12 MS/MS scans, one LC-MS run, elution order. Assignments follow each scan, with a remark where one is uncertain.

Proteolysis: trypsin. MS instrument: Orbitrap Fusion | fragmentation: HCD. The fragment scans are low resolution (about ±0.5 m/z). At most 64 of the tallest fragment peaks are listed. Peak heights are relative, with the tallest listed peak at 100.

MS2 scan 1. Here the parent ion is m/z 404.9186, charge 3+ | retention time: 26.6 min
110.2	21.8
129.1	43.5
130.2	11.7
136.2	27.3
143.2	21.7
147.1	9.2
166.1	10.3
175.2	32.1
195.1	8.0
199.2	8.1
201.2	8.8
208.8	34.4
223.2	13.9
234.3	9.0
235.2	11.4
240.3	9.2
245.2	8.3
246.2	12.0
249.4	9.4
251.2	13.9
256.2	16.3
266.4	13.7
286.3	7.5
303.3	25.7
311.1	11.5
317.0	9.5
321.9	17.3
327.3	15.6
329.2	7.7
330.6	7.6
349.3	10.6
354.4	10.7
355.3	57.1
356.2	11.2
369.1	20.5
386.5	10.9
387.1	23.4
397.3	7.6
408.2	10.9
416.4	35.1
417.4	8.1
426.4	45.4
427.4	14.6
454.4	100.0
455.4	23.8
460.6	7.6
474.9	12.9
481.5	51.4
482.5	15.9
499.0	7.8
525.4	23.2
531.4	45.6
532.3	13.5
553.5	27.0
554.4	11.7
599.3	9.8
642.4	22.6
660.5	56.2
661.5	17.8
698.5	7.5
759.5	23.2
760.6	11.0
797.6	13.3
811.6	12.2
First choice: RVVVVEDIKR (0.99)
Elemental formula: C53H97N17O15 | Intensity explained: 55% | Measured neutral mass: 1211.734 Da | Residues the ladder does not order: R1-V2
Ions assigned:
mz,ion
175.2,y1
303.3,y2
416.4,y3
208.8,y3++
531.4,y4
266.4,y4++
660.5,y5
330.6,y5++
759.5,y6
256.2,b2
355.3,b3
454.4,b4
553.5,b5
286.3,y2-NH3
129.1,a1
327.3,a3
426.4,a4
356.2,b3 M+1
417.4,y3 M+1
455.4,b4 M+1
532.3,y4 M+1
554.4,b5 M+1
661.5,y5 M+1
760.6,y6 M+1

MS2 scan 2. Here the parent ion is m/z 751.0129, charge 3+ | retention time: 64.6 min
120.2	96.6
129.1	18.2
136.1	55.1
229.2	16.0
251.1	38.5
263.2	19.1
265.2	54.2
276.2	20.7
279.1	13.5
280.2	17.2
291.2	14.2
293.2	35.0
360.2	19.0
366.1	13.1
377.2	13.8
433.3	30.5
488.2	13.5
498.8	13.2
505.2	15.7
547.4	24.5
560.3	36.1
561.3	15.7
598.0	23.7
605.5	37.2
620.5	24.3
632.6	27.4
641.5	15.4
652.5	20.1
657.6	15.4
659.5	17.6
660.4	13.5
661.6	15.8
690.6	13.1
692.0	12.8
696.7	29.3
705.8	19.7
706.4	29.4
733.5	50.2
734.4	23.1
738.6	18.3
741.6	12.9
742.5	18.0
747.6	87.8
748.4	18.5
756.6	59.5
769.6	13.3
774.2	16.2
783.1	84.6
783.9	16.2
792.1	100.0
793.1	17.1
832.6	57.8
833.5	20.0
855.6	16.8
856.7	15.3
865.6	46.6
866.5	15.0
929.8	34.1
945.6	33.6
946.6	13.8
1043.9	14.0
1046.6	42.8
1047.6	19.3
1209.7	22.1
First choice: KLNQEHDIDTSETAFQNNF (0.99)
Elemental formula: C96H143N27O36 | Intensity explained: 39% | Measured neutral mass: 2250.017 Da | Residues the ladder does not order: K1-D7, I8-D9, F15-Q16
Ions assigned:
mz,ion
280.2,y2
433.3,b7++
547.4,b9++
598.0,b10++
641.5,b11++
705.8,b12++
756.6,b13++
792.1,b14++
929.8,b16++
1043.9,b18++
263.2,y2-NH3
377.2,y3-NH3
505.2,y4-NH3
747.6,b13-H2O++
783.1,b14-H2O++
865.6,b15++ or b7
120.2,imm(F)

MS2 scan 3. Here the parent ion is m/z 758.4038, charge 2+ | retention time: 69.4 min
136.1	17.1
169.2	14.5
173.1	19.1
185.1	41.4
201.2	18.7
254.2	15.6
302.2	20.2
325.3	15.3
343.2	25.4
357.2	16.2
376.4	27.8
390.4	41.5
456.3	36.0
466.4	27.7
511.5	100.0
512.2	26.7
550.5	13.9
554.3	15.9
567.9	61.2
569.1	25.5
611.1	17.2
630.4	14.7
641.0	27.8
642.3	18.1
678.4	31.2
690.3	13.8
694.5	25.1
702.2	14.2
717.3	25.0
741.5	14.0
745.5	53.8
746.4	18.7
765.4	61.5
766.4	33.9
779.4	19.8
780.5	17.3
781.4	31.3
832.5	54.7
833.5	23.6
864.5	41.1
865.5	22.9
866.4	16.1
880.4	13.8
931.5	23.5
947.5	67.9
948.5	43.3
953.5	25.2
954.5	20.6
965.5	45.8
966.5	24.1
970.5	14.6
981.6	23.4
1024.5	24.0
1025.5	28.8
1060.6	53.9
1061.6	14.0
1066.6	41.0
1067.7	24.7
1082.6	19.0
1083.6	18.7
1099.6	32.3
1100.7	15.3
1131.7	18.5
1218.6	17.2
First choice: IAISAIDSPGSSELR (0.99)
Elemental formula: C64H110N18O24 | Intensity explained: 30% | Measured neutral mass: 1514.793 Da | Residues the ladder does not order: P9-S12, E13-R15
Ions assigned:
mz,ion
745.5,y7
832.5,y8
947.5,y9
1060.6,y10
1131.7,y11
1218.6,y12
702.2,y14++
185.1,b2
456.3,b5
1099.6,b12
630.4,y6-H2O
357.2,a4
746.4,y7 M+1
833.5,y8 M+1
948.5,y9 M+1
1061.6,y10 M+1
1100.7,b12 M+1

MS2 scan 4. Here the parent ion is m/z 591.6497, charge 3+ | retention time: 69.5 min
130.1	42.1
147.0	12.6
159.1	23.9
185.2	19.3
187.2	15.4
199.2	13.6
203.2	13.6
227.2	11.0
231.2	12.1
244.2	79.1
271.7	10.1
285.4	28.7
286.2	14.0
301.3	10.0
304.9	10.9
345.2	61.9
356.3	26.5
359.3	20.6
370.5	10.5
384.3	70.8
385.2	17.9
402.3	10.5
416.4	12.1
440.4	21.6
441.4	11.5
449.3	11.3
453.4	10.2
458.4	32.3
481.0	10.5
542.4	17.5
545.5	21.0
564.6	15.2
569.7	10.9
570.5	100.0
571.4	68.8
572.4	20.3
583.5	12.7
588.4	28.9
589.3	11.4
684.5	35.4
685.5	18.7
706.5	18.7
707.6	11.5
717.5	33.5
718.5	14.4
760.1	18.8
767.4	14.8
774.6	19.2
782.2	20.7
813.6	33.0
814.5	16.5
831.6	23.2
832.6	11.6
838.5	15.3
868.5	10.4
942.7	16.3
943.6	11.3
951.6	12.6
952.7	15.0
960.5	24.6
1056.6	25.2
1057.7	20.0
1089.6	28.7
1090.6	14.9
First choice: RQVWM[Oxidation]GGEELILTPK (0.99)
Elemental formula: C79H129N21O23S | Intensity explained: 62% | Measured neutral mass: 1771.927 Da | Residues the ladder does not order: R1-V3
Ions assigned:
mz,ion
147.0,y1
244.2,y2
345.2,y3
458.4,y4
684.5,y6
813.6,y7
942.7,y8
1056.6,y10
384.3,b3
570.5,b4
717.5,b5
359.3,b5++
774.6,b6
831.6,b7
416.4,b7++
960.5,b8
481.0,b8++
1089.6,b9
545.5,b9++
227.2,y2-NH3
440.4,y4-H2O
356.3,a3
542.4,a4
159.1,imm(W)
385.2,b3 M+1
685.5,y6 M+1
718.5,b5 M+1
814.5,y7 M+1
832.6,b7 M+1
943.6,y8 M+1
1057.7,y10 M+1
1090.6,b9 M+1

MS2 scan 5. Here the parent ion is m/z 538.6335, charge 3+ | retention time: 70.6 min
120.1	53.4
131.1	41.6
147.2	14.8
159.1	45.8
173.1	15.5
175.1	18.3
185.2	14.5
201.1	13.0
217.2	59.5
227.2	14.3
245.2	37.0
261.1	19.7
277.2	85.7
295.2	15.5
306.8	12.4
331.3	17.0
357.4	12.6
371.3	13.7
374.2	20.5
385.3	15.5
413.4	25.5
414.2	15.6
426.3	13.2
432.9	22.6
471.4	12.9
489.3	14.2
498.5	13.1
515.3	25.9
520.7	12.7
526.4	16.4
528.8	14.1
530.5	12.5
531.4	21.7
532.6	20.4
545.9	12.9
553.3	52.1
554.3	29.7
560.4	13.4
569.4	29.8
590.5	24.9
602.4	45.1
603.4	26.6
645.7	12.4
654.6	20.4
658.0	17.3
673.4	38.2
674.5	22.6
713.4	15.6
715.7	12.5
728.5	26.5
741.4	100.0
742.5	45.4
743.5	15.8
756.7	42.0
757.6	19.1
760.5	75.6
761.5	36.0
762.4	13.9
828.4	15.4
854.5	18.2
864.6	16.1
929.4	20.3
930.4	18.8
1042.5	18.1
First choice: GDSRVPEISAASILAK (0.99)
Elemental formula: C69H120N20O24 | Intensity explained: 32% | Measured neutral mass: 1612.879 Da | Residues the ladder does not order: G1-D2, S3-V5, S12-I13, L14-A15
Ions assigned:
mz,ion
147.2,y1
331.3,y3
531.4,y5
602.4,y6
673.4,y7
760.5,y8
173.1,b2
515.3,b5
306.8,b6++
741.4,b7
371.3,b7++
854.5,b8
471.4,b9++
201.1,y2-NH3
713.4,a7
742.5,b7 M+1
761.5,y8 M+1

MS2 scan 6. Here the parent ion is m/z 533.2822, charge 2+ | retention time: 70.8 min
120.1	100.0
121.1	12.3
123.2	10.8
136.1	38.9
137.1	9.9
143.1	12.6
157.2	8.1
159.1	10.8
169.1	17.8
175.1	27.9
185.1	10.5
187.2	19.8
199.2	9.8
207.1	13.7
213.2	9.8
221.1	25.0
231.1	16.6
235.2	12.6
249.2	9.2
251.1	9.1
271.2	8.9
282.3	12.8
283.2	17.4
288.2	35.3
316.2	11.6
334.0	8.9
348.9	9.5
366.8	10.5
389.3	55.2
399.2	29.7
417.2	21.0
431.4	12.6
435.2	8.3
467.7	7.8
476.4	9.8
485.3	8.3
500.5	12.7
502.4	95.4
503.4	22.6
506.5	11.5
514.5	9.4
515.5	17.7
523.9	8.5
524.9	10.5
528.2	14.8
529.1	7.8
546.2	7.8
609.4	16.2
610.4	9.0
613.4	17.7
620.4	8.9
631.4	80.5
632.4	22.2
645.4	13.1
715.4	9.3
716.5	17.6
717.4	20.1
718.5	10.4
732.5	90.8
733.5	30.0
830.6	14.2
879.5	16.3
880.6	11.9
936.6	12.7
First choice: EGFTELTLR (0.99)
Elemental formula: C47H76N12O16 | Intensity explained: 60% | Measured neutral mass: 1064.550 Da | Residues the ladder does not order: none
Ions assigned:
mz,ion
175.1,y1
288.2,y2
389.3,y3
502.4,y4
631.4,y5
732.5,y6
366.8,y6++
879.5,y7
936.6,y8
187.2,b2
334.0,b3
435.2,b4
157.2,y1-H2O
271.2,y2-NH3
613.4,y5-H2O
715.4,y6-NH3
169.1,b2-H2O
316.2,b3-H2O
417.2,b4-H2O
546.2,b5-H2O
159.1,a2
120.1,imm(F)
503.4,y4 M+1
632.4,y5 M+1
733.5,y6 M+1
880.6,y7 M+1

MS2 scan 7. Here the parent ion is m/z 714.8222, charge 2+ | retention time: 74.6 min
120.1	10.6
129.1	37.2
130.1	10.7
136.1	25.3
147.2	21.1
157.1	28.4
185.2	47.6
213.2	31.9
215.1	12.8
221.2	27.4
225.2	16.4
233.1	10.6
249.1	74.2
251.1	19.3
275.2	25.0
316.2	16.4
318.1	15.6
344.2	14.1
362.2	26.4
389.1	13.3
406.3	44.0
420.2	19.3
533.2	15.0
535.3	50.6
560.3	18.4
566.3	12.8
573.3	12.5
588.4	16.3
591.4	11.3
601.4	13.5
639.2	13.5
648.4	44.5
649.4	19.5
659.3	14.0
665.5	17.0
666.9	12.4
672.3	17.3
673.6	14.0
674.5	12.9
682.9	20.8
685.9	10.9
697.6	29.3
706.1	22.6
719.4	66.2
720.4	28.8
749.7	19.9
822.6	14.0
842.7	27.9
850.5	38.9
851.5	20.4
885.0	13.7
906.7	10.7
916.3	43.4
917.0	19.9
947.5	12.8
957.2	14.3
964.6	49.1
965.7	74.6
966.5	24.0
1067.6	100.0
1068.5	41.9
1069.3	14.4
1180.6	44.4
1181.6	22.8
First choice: M[+15.9949]TLCNMAIEMGAK (0.90)
Measured neutral mass: 1427.630 Da
Ions assigned:
mz,ion
147.2,y1
275.2,y3
406.3,y4
535.3,y5
648.4,y6
719.4,y7
850.5,y8
964.6,y9
1067.6,y10
1180.6,y11
249.1,b2
362.2,b3
129.1,y1-H2O
947.5,y9-NH3
344.2,b3-H2O
120.1,a1
221.2,a2
706.1,parent-H2O++
649.4,y6 M+1
720.4,y7 M+1
851.5,y8 M+1
1068.5,y10 M+1
1181.6,y11 M+1

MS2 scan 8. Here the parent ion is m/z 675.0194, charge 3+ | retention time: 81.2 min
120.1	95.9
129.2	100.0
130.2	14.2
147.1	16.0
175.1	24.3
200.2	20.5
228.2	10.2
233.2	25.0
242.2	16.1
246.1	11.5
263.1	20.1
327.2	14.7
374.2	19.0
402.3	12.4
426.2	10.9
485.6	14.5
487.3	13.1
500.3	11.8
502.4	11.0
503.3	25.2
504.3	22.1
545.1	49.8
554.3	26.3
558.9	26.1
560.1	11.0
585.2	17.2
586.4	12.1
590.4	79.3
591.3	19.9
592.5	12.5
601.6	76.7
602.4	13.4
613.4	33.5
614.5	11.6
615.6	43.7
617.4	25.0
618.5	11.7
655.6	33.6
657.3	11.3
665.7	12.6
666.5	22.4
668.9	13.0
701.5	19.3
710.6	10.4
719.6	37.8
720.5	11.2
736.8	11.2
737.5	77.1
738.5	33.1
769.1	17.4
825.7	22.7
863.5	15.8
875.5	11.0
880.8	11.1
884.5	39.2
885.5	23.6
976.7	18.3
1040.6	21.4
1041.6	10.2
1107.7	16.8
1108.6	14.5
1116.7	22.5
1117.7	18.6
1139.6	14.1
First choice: ACAQLVKPGGDVFFSTLNR (0.90)
Measured neutral mass: 2022.036 Da
Ions assigned:
mz,ion
402.3,y3
503.3,y4
590.4,y5
737.5,y6
884.5,y7
655.6,y12++
719.6,y13++
769.1,y14++
825.7,y15++
976.7,y18++
246.1,b3
374.2,b4
487.3,b5
1040.6,b11
1139.6,b12
710.6,y13-H2O++
147.1,a2
175.1,b2 or y1
120.1,imm(F)
591.3,y5 M+1
738.5,y6 M+1
885.5,y7 M+1
1041.6,b11 M+1

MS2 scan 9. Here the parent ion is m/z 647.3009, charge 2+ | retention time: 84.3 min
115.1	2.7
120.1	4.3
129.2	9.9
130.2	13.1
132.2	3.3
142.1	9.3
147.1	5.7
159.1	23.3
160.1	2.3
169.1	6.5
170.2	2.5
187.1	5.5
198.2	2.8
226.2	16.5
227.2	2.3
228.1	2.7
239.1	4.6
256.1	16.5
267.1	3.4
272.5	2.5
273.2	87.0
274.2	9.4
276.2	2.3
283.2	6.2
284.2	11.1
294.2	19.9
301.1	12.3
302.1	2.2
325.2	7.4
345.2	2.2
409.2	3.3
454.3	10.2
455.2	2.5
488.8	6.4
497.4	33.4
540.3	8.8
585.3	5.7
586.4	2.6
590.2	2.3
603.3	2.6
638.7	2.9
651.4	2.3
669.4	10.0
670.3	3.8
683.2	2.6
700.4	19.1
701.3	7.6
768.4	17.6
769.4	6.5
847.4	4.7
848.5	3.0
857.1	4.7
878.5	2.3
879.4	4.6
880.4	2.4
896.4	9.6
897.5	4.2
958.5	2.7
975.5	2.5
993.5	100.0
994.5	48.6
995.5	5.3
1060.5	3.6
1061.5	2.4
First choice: NWPQVEMDFK (0.99)
Elemental formula: C59H84N14O17S | Intensity explained: 70% | Measured neutral mass: 1292.587 Da | Residues the ladder does not order: N1-W2
Ions assigned:
mz,ion
147.1,y1
294.2,y2
409.2,y3
540.3,y4
669.4,y5
768.4,y6
896.4,y7
993.5,y8
497.4,y8++
301.1,b2
129.2,y1-H2O
130.2,y1-NH3
276.2,y2-H2O
651.4,y5-H2O
878.5,y7-H2O
879.4,y7-NH3
975.5,y8-H2O
283.2,b2-H2O
284.2,b2-NH3
273.2,a2
120.1,imm(F)
159.1,imm(W)
670.3,y5 M+1
769.4,y6 M+1
880.4,y7-NH3 M+1
897.5,y7 M+1
994.5,y8 M+1

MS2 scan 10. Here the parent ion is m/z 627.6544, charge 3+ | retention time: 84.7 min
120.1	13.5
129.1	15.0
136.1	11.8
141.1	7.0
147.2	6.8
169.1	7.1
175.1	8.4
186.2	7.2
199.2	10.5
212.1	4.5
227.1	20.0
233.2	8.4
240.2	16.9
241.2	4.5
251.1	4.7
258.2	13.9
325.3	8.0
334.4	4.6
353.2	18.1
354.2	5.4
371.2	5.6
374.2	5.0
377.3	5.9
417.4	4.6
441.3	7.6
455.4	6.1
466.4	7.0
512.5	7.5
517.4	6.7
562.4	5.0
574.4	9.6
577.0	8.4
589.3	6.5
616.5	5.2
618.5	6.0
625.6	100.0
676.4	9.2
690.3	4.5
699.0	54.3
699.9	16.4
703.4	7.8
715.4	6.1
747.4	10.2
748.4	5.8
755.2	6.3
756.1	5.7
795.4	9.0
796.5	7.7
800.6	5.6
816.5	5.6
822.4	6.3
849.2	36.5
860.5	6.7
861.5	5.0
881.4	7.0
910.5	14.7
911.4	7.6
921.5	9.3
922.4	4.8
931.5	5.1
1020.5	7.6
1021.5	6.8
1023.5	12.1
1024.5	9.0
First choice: ISGLDYVDSALLMGRDR (0.90); alternatively EQIIFPEIDYDKVDR with an M+1 precursor (0.05)
Another sequence also explains some of the peaks.
Elemental formula: C80H133N23O27S | Intensity explained: 17% | Measured neutral mass: 1879.941 Da | Residues the ladder does not order: I1-G3, D5-Y6, V7-S9, L12-D16
Ions assigned for the first candidate:
mz,ion
175.1,y1
747.4,y6
860.5,y7
931.5,y8
466.4,y8++
258.2,b3
371.2,b4
325.3,b6++
240.2,b3-H2O
353.2,b4-H2O
136.1,imm(Y)
354.2,b4-H2O M+1

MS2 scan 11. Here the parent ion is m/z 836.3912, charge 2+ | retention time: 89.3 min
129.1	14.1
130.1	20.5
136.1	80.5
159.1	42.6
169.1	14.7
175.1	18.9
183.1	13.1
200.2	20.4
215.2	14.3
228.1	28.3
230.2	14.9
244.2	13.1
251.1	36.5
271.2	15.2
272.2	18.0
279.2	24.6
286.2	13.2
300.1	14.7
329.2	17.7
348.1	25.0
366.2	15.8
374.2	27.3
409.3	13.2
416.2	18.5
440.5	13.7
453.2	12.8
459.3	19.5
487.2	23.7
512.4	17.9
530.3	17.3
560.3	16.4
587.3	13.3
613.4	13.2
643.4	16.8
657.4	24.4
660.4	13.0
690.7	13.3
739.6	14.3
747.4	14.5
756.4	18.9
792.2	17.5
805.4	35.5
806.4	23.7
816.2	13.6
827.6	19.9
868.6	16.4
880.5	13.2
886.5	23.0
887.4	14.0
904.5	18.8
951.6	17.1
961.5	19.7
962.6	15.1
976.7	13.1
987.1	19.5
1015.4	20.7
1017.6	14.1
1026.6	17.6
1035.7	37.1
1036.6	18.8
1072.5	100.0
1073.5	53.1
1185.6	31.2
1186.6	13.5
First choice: AAQCLLGENDFTSFR (0.45); alternatively AAQCLIGENDFTSFR (0.45)
Mass alone cannot separate the I and L versions.
Measured neutral mass: 1670.768 Da
Ions assigned for the first candidate:
mz,ion
175.1,y1
409.3,y3
886.5,y7
1072.5,y9
1185.6,y10
271.2,b3
374.2,b4
487.2,b5
459.3,a5
657.4,y5 or b7
1015.4,y8 or b10
827.6,parent-H2O++
887.4,y7 M+1
1073.5,y9 M+1
1186.6,y10 M+1

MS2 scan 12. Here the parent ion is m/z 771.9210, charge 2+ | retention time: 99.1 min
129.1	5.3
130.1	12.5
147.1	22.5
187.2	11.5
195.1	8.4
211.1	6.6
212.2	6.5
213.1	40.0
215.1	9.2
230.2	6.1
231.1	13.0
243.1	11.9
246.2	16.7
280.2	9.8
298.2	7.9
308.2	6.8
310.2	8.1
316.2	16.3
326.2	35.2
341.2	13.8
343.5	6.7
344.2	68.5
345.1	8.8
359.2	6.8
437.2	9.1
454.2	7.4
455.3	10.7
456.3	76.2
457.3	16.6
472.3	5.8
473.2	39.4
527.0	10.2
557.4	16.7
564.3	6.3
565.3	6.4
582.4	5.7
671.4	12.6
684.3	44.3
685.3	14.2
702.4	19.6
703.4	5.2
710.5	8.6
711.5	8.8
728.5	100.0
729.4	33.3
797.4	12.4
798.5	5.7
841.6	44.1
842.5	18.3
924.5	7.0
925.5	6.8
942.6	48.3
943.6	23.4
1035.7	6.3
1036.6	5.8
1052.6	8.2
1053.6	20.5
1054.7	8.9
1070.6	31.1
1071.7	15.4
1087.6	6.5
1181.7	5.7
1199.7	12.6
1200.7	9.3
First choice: [Acetyl]-STLEQTIGNTPLVK (0.99)
Elemental formula: C67H115N17O24 | Intensity explained: 83% | Measured neutral mass: 1541.827 Da | Residues the ladder does not order: S1-T2
Ions assigned:
mz,ion
147.1,y1
246.2,y2
359.2,y3
456.3,y4
557.4,y5
671.4,y6
728.5,y7
841.6,y8
942.6,y9
1070.6,y10
1199.7,y11
231.1,b2
344.2,b3
473.2,b4
702.4,b6
1087.6,b10
129.1,y1-H2O
341.2,y3-H2O
710.5,y7-H2O
711.5,y7-NH3
924.5,y9-H2O
1052.6,y10-H2O
1053.6,y10-NH3
527.0,y10-H2O++
1181.7,y11-H2O
213.1,b2-H2O
326.2,b3-H2O
455.3,b4-H2O
684.3,b6-H2O
797.4,b7-H2O
316.2,a3
130.1,b1 or y1-NH3
457.3,y4 M+1
703.4,b6 M+1
729.4,y7 M+1
842.5,y8 M+1
943.6,y9 M+1
1054.7,y10-NH3 M+1
1071.7,y10 M+1
1200.7,y11 M+1